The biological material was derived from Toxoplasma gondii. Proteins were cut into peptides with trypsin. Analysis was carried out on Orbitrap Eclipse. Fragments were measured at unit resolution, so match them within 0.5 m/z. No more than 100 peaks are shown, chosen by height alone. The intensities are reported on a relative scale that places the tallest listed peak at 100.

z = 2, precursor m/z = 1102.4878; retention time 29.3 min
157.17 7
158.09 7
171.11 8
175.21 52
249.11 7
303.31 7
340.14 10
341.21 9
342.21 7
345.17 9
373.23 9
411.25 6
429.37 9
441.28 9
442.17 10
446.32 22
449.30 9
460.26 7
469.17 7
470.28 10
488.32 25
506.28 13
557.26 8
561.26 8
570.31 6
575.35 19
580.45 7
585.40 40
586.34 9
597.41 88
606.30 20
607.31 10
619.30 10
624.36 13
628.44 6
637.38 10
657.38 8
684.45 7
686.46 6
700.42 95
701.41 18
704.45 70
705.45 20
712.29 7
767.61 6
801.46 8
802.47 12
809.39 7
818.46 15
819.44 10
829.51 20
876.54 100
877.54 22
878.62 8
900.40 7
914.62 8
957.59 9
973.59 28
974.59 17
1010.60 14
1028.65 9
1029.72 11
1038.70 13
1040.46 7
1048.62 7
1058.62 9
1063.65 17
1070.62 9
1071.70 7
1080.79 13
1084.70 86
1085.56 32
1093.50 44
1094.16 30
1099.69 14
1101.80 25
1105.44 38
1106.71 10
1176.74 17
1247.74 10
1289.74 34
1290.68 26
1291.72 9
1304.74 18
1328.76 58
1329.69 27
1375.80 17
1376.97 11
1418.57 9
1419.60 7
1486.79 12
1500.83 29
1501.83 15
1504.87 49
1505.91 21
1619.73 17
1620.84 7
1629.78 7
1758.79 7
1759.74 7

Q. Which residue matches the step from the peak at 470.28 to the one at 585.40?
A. The spacing of 115.12 matches aspartate (D), whose residue mass is 115.03.

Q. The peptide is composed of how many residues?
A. Residues: 22.

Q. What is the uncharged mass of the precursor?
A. That works out to 2202.961 Da: (m/z − 1.00728) × 2.

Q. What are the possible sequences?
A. ALREDDEAGAAGGDGDEETGLR
Probability correct: 99%

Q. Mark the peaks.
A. 876.54 y8; 700.42 b6; 704.45 y6; 1328.76 b14; 175.21 y1; 1504.87 y16; 1093.50 p-H2O^2; 585.40 b5; 1105.44 y11; 1500.83 b16; 973.59 y9-H2O; 1329.69 b14 M+1; 877.54 y8 M+1; 446.32 y4; 1505.91 y16 M+1; 829.51 b7; 705.45 y6 M+1; 575.35 y5; 1304.74 y14; 701.41 b6 M+1; 1176.74 y12; 1619.73 y17; 1375.80 y15; 974.59 y9-H2O M+1; 1501.83 b16 M+1; 1010.60 b10-H2O or y20^2; 1099.69 b11; 624.36 y13^2; 802.47 y7-NH3; 1376.97 y15 M+1; 1247.74 y13; 819.44 y7; 470.28 b4; 345.17 y3; 586.34 b5 M+1; 1028.65 b10; 429.37 y4-NH3; 957.59 b9; 158.09 y1-NH3; 1629.78 b17; 900.40 b8; 1048.62 y10; 1620.84 y17 M+1; 1758.79 b18; 1759.74 b18 M+1; 686.46 y6-H2O

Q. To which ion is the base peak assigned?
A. At m/z 876.54 the ion is y8, which denotes the last 8 residues (GDEETGLR), charge 1+.